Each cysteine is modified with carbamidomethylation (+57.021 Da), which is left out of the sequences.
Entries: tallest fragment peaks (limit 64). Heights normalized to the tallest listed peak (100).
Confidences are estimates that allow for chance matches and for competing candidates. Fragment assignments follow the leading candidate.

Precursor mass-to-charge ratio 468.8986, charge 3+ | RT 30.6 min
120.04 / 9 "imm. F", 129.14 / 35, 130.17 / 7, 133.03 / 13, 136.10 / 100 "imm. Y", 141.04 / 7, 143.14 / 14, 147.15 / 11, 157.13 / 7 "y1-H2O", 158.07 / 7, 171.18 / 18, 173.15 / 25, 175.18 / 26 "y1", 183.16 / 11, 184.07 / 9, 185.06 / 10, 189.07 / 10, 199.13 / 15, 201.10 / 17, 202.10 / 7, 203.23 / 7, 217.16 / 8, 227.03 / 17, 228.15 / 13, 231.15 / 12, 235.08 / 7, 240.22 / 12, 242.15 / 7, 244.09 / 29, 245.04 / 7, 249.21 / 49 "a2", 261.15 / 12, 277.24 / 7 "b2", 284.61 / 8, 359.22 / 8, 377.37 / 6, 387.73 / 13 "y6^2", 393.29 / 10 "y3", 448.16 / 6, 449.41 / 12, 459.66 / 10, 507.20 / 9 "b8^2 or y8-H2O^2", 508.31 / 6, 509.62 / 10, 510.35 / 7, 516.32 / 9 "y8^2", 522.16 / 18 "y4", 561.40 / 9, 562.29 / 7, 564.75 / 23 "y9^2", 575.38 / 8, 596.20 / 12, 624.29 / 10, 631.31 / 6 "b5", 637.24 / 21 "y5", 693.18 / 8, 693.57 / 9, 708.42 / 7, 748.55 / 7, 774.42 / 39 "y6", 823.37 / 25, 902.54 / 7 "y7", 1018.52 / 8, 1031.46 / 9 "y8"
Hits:
* YLPEKHDEFAR, near certain
Molecular formula: C64H93N17O19; Calculated mass: 1403.6834 Da; Precursor error: -6.7 ppm; Protein match: DUF6815 domain-containing protein (AB1Y20_023403, A0AB34JDR4); Location: 125-135; Precursor neutral mass: 1403.674 Da

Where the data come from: Sample species: Prymnesium parvum. Proteolysis: trypsin. Mass spectrometer: Orbitrap Fusion. Fragmentation method: HCD. Low-resolution MS/MS; allow 0.5 m/z on fragment masses.